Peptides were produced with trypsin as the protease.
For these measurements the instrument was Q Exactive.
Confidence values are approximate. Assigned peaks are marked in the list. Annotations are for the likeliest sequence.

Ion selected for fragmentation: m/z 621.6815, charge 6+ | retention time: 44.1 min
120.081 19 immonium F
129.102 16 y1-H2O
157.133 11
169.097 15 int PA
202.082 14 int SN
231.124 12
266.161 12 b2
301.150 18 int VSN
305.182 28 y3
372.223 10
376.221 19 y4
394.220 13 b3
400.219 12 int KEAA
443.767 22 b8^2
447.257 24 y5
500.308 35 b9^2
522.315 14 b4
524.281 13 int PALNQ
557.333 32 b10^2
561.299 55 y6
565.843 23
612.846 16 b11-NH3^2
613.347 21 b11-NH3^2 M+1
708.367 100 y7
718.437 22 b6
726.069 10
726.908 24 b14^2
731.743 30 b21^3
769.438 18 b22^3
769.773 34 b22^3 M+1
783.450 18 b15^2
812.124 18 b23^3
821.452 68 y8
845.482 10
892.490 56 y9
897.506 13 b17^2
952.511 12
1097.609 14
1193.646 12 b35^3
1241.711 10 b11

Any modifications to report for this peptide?
The answer is no.

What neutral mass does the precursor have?
3724.045 Da; that is (m/z − 1.00728) times 6.

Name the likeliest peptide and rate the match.
KHQKPVPALNQPGGIVEKEAAIQVSNVAIFNAATGK
Confidence in the match: very high

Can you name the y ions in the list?
y3, y4, y5, y6, y7, y8 and y9.